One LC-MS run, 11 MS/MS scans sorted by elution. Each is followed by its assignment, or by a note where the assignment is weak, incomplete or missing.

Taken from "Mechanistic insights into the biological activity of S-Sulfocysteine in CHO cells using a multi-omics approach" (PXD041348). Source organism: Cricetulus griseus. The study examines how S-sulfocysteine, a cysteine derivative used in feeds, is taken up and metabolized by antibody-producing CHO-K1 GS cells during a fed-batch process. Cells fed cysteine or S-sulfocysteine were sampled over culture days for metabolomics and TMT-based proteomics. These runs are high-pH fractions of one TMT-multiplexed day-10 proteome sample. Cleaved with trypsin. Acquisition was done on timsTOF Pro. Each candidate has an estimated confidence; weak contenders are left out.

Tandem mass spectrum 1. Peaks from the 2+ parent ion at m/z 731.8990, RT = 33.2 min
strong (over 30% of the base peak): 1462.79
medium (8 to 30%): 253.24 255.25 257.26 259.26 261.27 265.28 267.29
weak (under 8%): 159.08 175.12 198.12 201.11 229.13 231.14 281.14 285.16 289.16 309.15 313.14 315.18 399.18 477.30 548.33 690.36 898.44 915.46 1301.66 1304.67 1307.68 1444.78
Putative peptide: (+304.21)-TAAPQAASSQAR - 0.90
PTMs: a TMTpro tag on the N-terminus
Error: -1.8 ppm
Share of listed intensity explained: 46%
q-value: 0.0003
Annotated peaks: y_1 175.12, y_2-NH3 229.13, b_2 477.30, b_3 548.33, y_7 690.36, y_9-NH3 898.44, y_9 915.46, parent 1462.79

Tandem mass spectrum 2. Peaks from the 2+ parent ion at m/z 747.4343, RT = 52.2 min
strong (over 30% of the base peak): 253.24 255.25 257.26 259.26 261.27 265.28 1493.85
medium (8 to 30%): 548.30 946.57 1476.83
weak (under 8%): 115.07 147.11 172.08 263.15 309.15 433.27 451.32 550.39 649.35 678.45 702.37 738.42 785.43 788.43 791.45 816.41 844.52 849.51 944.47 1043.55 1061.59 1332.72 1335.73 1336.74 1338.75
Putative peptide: (+304.21)-QDPGNQVK(+304.21) - 0.90
PTMs: a TMTpro tag on the N-terminus and a TMTpro tag on K8
Error: +3.1 ppm
Share of listed intensity explained: 30%
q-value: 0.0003
Annotated peaks: b_1 433.27, y_1 451.32, b_2 548.30, y_2 550.39, y_3 678.45, b_4 702.37, parent-H2O++ 738.42, b_5 816.41, y_5 849.51, b_6 944.47, y_6 946.57, b_7 1043.55, y_7 1061.59, parent 1493.85

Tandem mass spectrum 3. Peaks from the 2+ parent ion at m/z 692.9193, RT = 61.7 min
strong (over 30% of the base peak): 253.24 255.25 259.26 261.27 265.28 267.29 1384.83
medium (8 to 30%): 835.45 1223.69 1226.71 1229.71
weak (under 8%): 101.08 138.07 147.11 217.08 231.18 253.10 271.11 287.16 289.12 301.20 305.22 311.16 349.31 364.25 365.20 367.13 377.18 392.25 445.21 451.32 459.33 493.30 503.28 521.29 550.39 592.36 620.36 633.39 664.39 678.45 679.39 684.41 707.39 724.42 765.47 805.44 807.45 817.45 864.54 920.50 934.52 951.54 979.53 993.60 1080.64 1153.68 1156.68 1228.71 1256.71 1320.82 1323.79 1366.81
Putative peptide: (+304.21)-SEVSQVK(+304.21) - 0.90
PTMs: a TMTpro tag on the N-terminus and a TMTpro tag on K7
Error: +1.6 ppm
Share of listed intensity explained: 22%
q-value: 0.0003
Annotated peaks: tag ion 305.22, a_1 364.25, b_1 392.25, y_1 451.32, a_2 493.30, b_2-H2O 503.28, b_2 521.29, y_2 550.39, a_3 592.36, b_3 620.36, y_3 678.45, parent-NH3++ 684.41, b_4 707.39, y_4 765.47, a_5 807.45, b_5-H2O 817.45, b_5 835.45, y_5 864.54, b_6 934.52, y_6 993.60, parent 1384.83

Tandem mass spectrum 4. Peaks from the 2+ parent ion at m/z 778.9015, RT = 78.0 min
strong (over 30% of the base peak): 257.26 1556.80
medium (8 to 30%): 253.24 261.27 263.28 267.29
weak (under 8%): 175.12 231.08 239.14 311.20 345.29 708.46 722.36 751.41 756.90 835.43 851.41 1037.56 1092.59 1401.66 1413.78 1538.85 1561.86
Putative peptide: (+304.21)-SSNEEVTSMIR - 0.90
PTMs: a TMTpro tag on the N-terminus
Error: +3.1 ppm
Share of listed intensity explained: 3%
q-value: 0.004
Annotated peaks: y_1 175.12, b_4 722.36, y_7 835.43, b_5 851.41

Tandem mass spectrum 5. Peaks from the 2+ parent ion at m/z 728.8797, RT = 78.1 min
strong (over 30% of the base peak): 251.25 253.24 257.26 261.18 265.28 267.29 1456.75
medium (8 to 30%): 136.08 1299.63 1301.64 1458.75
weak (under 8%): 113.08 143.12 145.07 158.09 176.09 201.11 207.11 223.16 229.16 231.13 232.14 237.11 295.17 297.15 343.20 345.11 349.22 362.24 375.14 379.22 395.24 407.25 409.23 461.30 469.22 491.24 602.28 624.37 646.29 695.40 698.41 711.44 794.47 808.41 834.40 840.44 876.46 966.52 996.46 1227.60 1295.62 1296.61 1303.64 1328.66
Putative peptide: (+304.21)-GVYAVGDVC(+57.02)GR - 0.90
PTMs: a TMTpro tag on the N-terminus and carbamidomethylation on C9
Error: -1.1 ppm
Share of listed intensity explained: 33%
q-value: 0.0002
Protein: Glutathione reductase (Gsr, A0A3L7IJ87)
Residues: 345-355
Taxon: Cricetulus griseus
Annotated peaks: Y immonium 136.08, y_1-NH3 158.09, y_2 232.14, b_1 362.24, y_3-NH3 375.14, b_2 461.30, y_4 491.24, b_3 624.37, b_4 695.40, b_5 794.47, b_7 966.52, y_9 996.46, parent 1456.75

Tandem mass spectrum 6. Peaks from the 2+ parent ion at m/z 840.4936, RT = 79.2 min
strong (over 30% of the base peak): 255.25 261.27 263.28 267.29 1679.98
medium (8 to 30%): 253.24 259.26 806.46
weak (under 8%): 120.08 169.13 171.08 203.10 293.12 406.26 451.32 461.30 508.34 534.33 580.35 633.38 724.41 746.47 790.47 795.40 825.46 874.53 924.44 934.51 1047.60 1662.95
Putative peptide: (+304.21)-TQVLQPEEK(+304.21) - 0.90
PTMs: a TMTpro tag on the N-terminus and a TMTpro tag on K9
Error: -1.4 ppm
Share of listed intensity explained: 40%
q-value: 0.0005
Annotated peaks: b_1 406.26, y_1 451.32, b_2 534.33, y_2 580.35, b_3 633.38, b_4 746.47, y_4 806.46, b_5 874.53, y_5 934.51, y_6 1047.60, parent 1679.98

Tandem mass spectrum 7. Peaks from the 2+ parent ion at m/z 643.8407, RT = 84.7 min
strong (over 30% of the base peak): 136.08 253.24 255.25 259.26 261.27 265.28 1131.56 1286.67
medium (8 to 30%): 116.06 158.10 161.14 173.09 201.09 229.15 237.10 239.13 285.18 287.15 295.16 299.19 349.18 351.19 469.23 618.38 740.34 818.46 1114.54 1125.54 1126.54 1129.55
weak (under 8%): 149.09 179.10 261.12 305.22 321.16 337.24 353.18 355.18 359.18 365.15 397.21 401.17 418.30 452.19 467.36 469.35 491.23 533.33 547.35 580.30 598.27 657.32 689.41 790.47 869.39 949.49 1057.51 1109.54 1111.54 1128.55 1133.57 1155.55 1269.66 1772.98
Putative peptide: (+304.21)-LEAAEMYR - 0.90
PTMs: a TMTpro tag on the N-terminus
Error: +0.6 ppm
Share of listed intensity explained: 19%
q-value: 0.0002
Protein: Uridine 5'-monophosphate synthase (Umps, G3GSP0)
Residues: 460-467
Taxon: Cricetulus griseus
Annotated peaks: Y immonium 136.08, y_2-NH3 321.16, b_1 418.30, y_3-NH3 452.19, y_3 469.23, b_2 547.35, y_4 598.27, b_3 618.38, b_4 689.41, y_6 740.34, b_5 818.46, y_7 869.39, b_6 949.49, parent 1286.67

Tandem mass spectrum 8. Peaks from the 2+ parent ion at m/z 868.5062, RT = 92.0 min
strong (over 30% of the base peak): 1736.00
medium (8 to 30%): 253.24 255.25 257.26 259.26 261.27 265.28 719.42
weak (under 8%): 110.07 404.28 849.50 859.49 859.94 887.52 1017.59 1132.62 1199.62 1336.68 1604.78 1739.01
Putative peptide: (+304.21)-VSIDPAPETAK(+304.21) - 0.90
PTMs: a TMTpro tag on the N-terminus and a TMTpro tag on K11
Error: -2.0 ppm
Share of listed intensity explained: 8%
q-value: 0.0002
Annotated peaks: b_1 404.28, b_4 719.42, y_5 849.50, b_6 887.52, y_7 1017.59, y_8 1132.62

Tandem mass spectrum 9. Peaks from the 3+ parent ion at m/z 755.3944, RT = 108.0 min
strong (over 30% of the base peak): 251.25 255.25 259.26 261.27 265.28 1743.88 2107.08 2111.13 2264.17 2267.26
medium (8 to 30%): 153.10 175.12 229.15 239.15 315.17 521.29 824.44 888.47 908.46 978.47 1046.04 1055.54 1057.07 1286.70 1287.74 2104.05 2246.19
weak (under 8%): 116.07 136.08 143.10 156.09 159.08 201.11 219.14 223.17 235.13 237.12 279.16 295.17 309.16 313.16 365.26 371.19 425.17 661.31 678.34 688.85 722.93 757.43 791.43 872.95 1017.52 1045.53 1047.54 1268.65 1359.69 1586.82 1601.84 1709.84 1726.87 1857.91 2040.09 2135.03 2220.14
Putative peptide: (+304.21)-TDPGTSDLREPLPMQFR - 0.90
PTMs: a TMTpro tag on the N-terminus
Error: +1.0 ppm
Share of listed intensity explained: 27%
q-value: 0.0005
Annotated peaks: y_1 175.12, b_2 521.29, y_5-NH3 661.31, y_5 678.34, b_10++ 688.85, y_6 791.43, y_7 888.47, b_7 978.47, y_8 1017.52, b_16++ 1045.53, y_10 1286.70, b_12 1586.82, y_15-NH3 1726.87, y_15 1743.88, parent 2264.17

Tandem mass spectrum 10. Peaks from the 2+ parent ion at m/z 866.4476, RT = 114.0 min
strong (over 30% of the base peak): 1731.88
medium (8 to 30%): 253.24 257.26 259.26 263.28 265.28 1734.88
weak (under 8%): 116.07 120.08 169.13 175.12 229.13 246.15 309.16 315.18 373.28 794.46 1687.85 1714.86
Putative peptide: (+304.21)-AQEETITFFDAR - 0.60
Annotated peaks: F immonium 120.08, y_1 175.12, y_2-NH3 229.13, y_2 246.15, parent 1731.88

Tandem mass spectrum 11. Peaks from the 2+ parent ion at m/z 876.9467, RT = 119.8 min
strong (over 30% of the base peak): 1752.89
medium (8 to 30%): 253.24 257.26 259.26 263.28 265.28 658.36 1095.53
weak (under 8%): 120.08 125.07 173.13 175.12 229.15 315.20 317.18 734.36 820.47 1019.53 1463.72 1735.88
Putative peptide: (+304.21)-ANEDFVDPWTVR - 0.90
PTMs: a TMTpro tag on the N-terminus
Error: -0.9 ppm
Share of listed intensity explained: 63%
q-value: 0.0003
Protein: Tryptophan--tRNA ligase, cytoplasmic (Wars1, A0A8C2MNR7)
Residues: 84-95
Taxon: Cricetulus griseus
Annotated peaks: F immonium 120.08, y_1 175.12, y_5 658.36, b_4 734.36, y_8 1019.53, b_7 1095.53, parent 1752.89